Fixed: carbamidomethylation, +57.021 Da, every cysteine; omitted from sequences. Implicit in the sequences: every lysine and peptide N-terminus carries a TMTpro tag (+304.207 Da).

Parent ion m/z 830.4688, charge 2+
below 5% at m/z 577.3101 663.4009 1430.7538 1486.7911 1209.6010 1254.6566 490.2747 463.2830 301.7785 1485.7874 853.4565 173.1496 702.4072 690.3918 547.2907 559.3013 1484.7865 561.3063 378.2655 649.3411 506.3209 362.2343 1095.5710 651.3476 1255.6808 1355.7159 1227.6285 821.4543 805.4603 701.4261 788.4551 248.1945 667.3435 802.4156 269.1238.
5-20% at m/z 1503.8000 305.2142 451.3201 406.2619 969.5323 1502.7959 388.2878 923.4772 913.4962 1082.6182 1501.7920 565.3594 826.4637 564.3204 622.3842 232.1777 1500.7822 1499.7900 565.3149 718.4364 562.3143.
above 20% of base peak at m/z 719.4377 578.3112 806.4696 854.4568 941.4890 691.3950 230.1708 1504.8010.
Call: TGDIYSPGNK, probability 0.90
Formula: C61[13C]14H120N14[15N]4O23
Calculated monoisotopic mass: 1658.9125 Da
Error: +6.4 ppm
Cleavages seen: 9 of 9
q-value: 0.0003
Measured neutral mass: 1658.923 Da
Residues whose order the peaks leave open: none
Peak identities: 269.1238 = internal-PGN | 305.2142 = intact tag | 378.2655 = a1 | 406.2619 = b1 | 451.3201 = y1 | 463.2830 = b2 | 565.3594 = y2 | 578.3112 = b3 | 622.3842 = y3 | 663.4009 = a4 | 691.3950 = b4 | 701.4261 = y4-H2O | 702.4072 = y4-NH3 | 719.4377 = y4 | 788.4551 = y5-H2O | 806.4696 = y5 | 821.4543 = p-H2O^2 | 826.4637 = a5 | 854.4568 = b5 | 913.4962 = a6 | 923.4772 = b6-H2O | 941.4890 = b6 | 969.5323 = y6 | 1082.6182 = y7 | 1095.5710 = b8 | 1209.6010 = b9 | 1254.6566 = y9

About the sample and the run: The sample under study is from Arabidopsis thaliana. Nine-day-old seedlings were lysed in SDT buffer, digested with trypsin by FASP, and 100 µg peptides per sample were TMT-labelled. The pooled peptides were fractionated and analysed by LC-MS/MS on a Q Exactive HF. Digest: trypsin. The fragmentation method was HCD, and the measurements were made on Q Exactive HF.